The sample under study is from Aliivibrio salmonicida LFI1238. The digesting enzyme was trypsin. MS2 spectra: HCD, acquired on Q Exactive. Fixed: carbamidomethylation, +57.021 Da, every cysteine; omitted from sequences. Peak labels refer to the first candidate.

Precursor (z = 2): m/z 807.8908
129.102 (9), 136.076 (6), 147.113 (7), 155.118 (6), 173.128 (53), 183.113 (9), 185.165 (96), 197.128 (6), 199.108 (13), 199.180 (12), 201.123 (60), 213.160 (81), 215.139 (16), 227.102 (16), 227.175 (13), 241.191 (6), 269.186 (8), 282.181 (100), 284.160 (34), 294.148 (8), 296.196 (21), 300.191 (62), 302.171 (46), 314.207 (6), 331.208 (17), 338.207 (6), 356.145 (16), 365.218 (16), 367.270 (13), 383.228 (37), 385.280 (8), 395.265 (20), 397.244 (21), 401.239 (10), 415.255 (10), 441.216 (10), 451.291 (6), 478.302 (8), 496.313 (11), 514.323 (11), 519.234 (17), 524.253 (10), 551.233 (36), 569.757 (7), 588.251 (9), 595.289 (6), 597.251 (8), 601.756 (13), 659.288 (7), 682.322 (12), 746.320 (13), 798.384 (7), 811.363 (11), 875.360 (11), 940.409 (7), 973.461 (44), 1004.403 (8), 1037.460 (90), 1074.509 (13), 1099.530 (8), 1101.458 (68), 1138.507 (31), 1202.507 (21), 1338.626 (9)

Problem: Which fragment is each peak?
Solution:
147.113  y1
294.148  y2
441.216  y3
588.251  y4
659.288  y5
746.320  y6
875.360  y7
1004.403  y8
1101.458  y9
551.233  y9++
1202.507  y10
601.756  y10++
213.160  b2
300.191  b3
514.323  b5
129.102  y1-H2O
524.253  y4-CH4SO
595.289  y5-CH4SO
682.322  y6-CH4SO
811.363  y7-CH4SO
940.409  y8-CH4SO
1037.460  y9-CH4SO
519.234  y9-CH4SO++
1138.507  y10-CH4SO
569.757  y10-CH4SO++
1338.626  y12-CH4SO
282.181  b3-H2O
395.265  b4-H2O
496.313  b5-H2O
185.165  a2
173.128  int(LS-CO)
183.113  int(LS-H2O)
197.128  int(IT-H2O)
199.108  int(TP)
201.123  int(LS)
215.139  int(IT)
227.102  int(PE)
284.160  int(SIT-H2O)
296.196  int(LSI-H2O)
302.171  int(SIT)
314.207  int(LSI)
356.145  int(PEE)
415.255  int(LSIT)

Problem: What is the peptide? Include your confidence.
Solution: VLSITPEESAM(ox)FM(ox)K, probability 99%

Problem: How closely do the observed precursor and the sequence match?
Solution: Referenced to the computed m/z of 807.8913, the error is -0.6 ppm.

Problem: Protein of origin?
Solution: Immunogenic protein (VSAL_I1229, B6EJP9), residues 206 to 219.

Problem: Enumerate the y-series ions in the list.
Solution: y1, y2, y3, y4, y5, y6, y7, y8, y9 and y10.

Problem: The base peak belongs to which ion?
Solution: Peak m/z 282.181 -> b3-H2O: the first 3 residues (VLS), charge 1+ after loss of water.